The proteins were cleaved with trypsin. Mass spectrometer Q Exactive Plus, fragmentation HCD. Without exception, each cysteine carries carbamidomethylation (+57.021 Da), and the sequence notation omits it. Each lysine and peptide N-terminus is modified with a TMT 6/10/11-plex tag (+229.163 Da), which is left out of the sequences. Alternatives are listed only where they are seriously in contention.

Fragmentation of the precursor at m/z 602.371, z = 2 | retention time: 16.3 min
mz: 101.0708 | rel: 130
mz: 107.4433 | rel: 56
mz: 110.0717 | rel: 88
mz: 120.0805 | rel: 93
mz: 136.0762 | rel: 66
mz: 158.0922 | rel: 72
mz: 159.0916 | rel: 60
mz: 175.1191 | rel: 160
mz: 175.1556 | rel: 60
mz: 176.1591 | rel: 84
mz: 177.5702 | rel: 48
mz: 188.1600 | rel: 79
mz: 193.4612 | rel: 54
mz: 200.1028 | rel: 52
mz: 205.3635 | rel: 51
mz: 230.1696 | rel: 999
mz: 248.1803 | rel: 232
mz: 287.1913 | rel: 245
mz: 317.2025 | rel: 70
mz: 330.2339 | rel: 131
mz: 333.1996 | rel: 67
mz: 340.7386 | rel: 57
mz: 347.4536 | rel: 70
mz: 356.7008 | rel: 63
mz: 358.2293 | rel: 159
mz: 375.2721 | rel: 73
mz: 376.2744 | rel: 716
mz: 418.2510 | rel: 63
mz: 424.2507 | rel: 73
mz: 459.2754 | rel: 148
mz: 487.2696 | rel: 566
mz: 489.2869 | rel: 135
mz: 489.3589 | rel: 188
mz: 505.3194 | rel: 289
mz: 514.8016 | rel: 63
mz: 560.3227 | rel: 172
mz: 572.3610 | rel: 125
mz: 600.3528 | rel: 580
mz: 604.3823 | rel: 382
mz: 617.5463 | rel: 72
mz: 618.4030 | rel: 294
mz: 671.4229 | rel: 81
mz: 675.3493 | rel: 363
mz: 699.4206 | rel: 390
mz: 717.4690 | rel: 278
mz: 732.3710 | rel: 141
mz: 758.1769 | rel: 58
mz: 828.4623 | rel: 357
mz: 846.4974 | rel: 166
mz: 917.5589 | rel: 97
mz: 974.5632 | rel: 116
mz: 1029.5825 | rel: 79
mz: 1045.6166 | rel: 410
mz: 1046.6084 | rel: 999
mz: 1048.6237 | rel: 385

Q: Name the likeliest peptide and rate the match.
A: GAEIVEK
Est. probability: 0.99
Next best: none close

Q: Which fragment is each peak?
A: 230.1696 (whole tag), 287.1913 (b1), 330.2339 (a2), 358.2293 (b2), 376.2744 (y1), 459.2754 (y6²⁺), 487.2696 (b3), 505.3194 (y2), 572.3610 (a4), 600.3528 (b4), 604.3823 (y3), 671.4229 (a5), 699.4206 (b5), 717.4690 (y4), 828.4623 (b6), 917.5589 (y6)

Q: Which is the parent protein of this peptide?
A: LPS responsive beige-like anchor protein (LRBA, A0A8V0XM98), residues 1027 to 1033.

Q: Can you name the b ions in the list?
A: b1, b2, b3, b4, b5 and b6.

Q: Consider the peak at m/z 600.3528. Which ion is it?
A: Identity of m/z 600.3528: b4 - the first 4 residues (GAEI), charge 1+.